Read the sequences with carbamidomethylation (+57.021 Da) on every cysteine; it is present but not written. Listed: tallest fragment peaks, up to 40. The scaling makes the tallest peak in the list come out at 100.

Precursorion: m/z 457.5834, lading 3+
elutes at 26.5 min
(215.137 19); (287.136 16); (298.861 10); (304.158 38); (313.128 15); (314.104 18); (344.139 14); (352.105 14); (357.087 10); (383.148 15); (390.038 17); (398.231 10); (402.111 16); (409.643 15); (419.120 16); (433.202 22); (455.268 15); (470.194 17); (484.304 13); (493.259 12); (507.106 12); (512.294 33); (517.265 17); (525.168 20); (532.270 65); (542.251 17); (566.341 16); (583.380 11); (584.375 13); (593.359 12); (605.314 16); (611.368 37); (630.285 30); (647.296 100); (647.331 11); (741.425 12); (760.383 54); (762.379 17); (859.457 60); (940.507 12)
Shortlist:
#1 KHFVVLDVEER (prob. 0.99)
Molecular formula: C62H99N17O18
Precursor error: -5.1 ppm
Share of listed intensity explained: 52%
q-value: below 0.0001
Protein: Glycine--tRNA ligase beta subunit (glyS, A0A0H3C804)
Location: 199-209
Organism: Caulobacter vibrioides
Observed mass: 1369.728 Da
Specificity: one end was not made by the enzyme
Peak labels:
(215.137 19) (?); (287.136 16) (y2-NH3); (298.861 10) (?); (304.158 38) (y2); (313.128 15) (?); (314.104 18) (?); (344.139 14) (?); (352.105 14) (?); (357.087 10) (?); (383.148 15) (?); (390.038 17) (?); (398.231 10) (?); (402.111 16) (?); (409.643 15) (?); (419.120 16) (?); (433.202 22) (y3); (455.268 15) (?); (470.194 17) (?); (484.304 13) (a4); (493.259 12) (?); (507.106 12) (?); (512.294 33) (b4); (517.265 17) (?); (525.168 20) (?); (532.270 65) (y4); (542.251 17) (?); (566.341 16) (?); (583.380 11) (?); (584.375 13) (?); (593.359 12) (b5-H2O); (605.314 16) (?); (611.368 37) (b5); (630.285 30) (?); (647.296 100) (y5); (647.331 11) (?); (741.425 12) (?); (760.383 54) (y6); (762.379 17) (?); (859.457 60) (y7); (940.507 12) (y8-H2O)

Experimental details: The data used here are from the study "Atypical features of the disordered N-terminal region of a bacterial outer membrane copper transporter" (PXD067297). This one is from Caulobacter vibrioides NA1000. Conditions of this sample: strain: NA1000; medium: PYE. enzyme=trypsin. Mass spectrometer: timsTOF Pro.